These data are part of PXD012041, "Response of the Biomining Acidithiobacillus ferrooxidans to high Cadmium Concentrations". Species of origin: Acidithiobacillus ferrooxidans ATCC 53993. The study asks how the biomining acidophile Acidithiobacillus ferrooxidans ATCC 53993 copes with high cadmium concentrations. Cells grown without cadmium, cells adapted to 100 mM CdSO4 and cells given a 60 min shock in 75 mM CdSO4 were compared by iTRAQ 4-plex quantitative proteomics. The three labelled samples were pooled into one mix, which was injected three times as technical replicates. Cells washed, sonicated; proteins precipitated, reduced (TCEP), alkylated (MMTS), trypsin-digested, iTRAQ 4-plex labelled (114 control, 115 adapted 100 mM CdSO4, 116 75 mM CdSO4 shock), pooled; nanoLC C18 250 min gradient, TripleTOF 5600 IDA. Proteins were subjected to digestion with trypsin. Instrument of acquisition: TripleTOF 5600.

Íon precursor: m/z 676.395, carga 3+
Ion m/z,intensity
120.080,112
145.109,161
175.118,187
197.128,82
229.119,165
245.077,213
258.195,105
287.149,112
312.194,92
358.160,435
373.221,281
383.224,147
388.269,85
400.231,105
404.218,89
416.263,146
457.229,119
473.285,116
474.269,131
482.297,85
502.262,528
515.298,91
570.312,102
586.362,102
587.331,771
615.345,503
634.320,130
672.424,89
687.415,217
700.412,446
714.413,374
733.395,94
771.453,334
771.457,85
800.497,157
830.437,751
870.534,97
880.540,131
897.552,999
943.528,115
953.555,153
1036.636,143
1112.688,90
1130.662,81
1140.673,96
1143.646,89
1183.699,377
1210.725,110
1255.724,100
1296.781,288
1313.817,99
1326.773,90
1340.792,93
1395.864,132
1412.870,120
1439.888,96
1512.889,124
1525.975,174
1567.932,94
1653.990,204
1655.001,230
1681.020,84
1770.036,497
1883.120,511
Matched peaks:
* 120.080 = F immonium
* 145.109 = intact tag
* 175.118 = y1
* 245.077 = internal-DE
* 258.195 = b1
* 312.194 = internal-PLT
* 358.160 = internal-DEL
* 373.221 = b2
* 416.263 = y3
* 457.229 = internal-DELV
* 474.269 = a3
* 482.297 = internal-PLTAV
* 502.262 = b3
* 586.362 = y5
* 615.345 = b4
* 687.415 = y6
* 714.413 = b5
* 800.497 = y7
* 897.552 = y8
* 1036.636 = y9-NH3
* 1130.662 = b8
* 1183.699 = y10-NH3
* 1296.781 = y11-NH3
* 1313.817 = y11
* 1340.792 = b10
* 1395.864 = y12-NH3
* 1412.870 = y12
* 1512.889 = b12
* 1525.975 = y13
* 1655.001 = y14
* 1770.036 = y15
Putative IDs: {"(+144.10)-IDELVIFRPLTAVQLR": "highly likely"}
Modified residues: an iTRAQ 4-plex tag on the N-terminus
Chemical formula: C91[13C]3H159N24[15N]O24
Theoretical neutral mass: 2026.2061 Da
Share of listed intensity explained: 56%
Cleavages seen: 12 of 15
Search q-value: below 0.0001
From protein: Chaperone protein ClpB (clpB, A0A2W1KKW6)
Residues: 762-777
Protein's organism: Acidithiobacillus ferrooxidans
Neutral mass: 2026.163 Da
Order taken from the database: I6-R8, Q14-L15